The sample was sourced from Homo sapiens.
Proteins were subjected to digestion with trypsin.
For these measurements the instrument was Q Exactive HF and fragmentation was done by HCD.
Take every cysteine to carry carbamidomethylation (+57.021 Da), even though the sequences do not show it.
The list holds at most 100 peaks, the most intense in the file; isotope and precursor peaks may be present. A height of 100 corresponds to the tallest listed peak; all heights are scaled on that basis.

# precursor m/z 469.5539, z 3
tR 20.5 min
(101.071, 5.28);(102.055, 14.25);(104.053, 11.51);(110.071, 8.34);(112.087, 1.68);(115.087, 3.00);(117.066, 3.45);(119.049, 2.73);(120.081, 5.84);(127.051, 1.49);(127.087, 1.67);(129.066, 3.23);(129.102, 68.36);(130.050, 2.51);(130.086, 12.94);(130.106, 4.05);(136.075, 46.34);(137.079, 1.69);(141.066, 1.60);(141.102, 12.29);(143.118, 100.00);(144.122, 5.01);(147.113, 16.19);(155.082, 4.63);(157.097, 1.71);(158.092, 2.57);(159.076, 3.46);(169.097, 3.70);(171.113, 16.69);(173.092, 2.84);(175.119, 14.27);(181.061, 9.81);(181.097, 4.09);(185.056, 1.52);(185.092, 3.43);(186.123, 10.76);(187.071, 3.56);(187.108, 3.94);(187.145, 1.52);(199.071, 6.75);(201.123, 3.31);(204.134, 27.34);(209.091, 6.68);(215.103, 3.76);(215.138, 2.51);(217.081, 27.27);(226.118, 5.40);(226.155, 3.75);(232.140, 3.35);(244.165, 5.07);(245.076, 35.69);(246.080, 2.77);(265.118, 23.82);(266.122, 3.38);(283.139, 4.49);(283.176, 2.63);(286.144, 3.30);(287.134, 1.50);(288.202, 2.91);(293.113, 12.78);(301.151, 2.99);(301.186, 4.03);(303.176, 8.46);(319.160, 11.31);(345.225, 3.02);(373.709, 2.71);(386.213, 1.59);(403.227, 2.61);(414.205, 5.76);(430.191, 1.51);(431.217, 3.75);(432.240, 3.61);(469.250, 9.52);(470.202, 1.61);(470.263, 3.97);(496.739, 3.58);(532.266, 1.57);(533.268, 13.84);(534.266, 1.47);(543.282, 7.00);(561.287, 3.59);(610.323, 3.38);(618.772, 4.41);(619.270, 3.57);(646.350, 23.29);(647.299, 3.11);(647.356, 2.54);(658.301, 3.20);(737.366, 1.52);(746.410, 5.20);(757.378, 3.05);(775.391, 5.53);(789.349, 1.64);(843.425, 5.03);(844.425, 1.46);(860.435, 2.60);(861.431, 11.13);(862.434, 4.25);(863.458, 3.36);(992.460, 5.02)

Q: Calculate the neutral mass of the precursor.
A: Neutral mass: 1405.640 Da; formula: (m/z − 1.00728) × 3.

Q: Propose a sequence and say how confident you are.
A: AVDEMN(deam)GKELN(deam)GK, 99%

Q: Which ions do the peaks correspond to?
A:
147.11	y1
204.13	y2
319.16	y3
432.24	y4
561.29	y5
746.41	y7
373.71	y7^2
861.43	y8
431.22	y8^2
992.46	y9
496.74	y9^2
618.77	y11^2
171.11	b2
286.14	b3
129.10	y1-18
130.09	y1-17
186.12	y2-18
187.11	y2-17
301.15	y3-18
543.28	y5-18
843.43	y8-18
143.12	a2
430.19	int N(deam)GKE
102.06	imm. E
104.05	imm. M
130.11	y1-18 13C
144.12	a2 13C
619.27	y11^2 13C
844.43	y8-18 13C
862.43	y8 13C

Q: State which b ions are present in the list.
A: b2 and b3.

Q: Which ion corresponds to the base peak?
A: That's a2 at m/z 143.118, in other words the first 2 residues (AV), charge 1+, minus CO.

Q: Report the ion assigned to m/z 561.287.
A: m/z 561.287 is labelled y5, which refers to the last 5 residues (ELNGK), charge 1+.